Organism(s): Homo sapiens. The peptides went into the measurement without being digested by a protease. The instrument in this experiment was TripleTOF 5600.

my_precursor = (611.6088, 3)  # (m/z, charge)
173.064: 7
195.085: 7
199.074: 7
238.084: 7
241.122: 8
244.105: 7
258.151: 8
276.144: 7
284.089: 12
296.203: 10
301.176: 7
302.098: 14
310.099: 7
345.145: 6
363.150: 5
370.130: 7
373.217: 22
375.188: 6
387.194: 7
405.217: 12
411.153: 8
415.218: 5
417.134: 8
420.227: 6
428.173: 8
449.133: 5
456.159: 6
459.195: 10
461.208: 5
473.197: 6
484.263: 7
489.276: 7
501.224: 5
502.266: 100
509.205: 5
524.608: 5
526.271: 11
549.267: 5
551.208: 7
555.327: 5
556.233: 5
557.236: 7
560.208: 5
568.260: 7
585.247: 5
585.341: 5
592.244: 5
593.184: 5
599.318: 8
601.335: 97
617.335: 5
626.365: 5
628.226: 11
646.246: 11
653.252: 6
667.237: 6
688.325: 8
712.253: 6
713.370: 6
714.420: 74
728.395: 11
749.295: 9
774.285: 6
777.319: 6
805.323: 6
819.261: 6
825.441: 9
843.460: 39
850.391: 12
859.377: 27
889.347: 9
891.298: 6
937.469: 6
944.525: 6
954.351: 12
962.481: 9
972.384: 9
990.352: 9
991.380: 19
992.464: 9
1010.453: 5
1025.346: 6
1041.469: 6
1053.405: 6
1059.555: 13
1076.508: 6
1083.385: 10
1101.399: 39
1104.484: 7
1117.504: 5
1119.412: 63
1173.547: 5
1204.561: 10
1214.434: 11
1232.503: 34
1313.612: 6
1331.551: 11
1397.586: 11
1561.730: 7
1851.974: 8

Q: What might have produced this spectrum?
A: DGEDQTQDTELVETRP
Chance of being right: 0.99

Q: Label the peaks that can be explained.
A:
m/z 373.217: y3
m/z 502.266: y4
m/z 601.335: y5
m/z 301.176: y5^2+
m/z 714.420: y6
m/z 843.460: y7
m/z 944.525: y8
m/z 1059.555: y9
m/z 302.098: b3
m/z 417.134: b4
m/z 646.246: b6
m/z 774.285: b7
m/z 889.347: b8
m/z 990.352: b9
m/z 1119.412: b10
m/z 1232.503: b11
m/z 1331.551: b12
m/z 859.377: b15^2+
m/z 484.263: y4-18
m/z 825.441: y7-18
m/z 284.089: b3-18
m/z 628.226: b6-18
m/z 972.384: b9-18
m/z 1101.399: b10-18
m/z 1214.434: b11-18
m/z 850.391: b15-18^2+
m/z 345.145: int. DQT
m/z 473.197: int. DQTQ

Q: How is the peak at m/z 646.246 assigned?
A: m/z 646.246 is labelled b6, which refers to the first 6 residues (DGEDQT), charge 1+.

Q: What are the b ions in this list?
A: b3, b4, b6, b7, b8, b9, b10, b11, b12 and b15.

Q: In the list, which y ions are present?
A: y3, y4, y5, y6, y7, y8 and y9.